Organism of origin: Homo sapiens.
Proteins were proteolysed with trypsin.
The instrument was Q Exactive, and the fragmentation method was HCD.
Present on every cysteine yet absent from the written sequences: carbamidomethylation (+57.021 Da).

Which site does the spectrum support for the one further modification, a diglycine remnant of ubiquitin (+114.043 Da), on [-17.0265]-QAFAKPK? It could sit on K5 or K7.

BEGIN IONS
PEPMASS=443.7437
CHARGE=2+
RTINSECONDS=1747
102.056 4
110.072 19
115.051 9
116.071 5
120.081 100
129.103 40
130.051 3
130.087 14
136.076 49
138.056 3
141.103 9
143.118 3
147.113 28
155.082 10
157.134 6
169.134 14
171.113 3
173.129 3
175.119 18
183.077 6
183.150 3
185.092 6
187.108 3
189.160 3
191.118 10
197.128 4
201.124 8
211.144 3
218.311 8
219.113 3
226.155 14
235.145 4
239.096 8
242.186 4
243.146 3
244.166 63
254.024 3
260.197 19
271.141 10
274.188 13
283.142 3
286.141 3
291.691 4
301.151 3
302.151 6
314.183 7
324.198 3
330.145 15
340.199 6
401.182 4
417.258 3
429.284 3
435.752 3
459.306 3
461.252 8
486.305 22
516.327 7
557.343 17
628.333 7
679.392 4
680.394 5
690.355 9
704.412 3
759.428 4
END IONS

Compatible with y1 at 147.113 and y2 at 244.166: K5. Not compatible: K7. The modified residue is K5: [-17.0265]-QAFAK[+114.0429]PK.

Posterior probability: 0.99
Annotation:
120.081 → immonium F
129.103 → y1-H2O
130.087 → y1-NH3
147.113 → y1
155.082 → a2
183.077 → b2
191.118 → int. AF-CO
219.113 → int. AF
226.155 → y2-H2O
244.166 → y2
302.151 → a3
314.183 → int. AK[+114.0429]
330.145 → b3
340.199 → int. K[+114.0429]P
401.182 → b4
461.252 → int. FAK[+114.0429]
486.305 → y3
557.343 → y4
704.412 → y5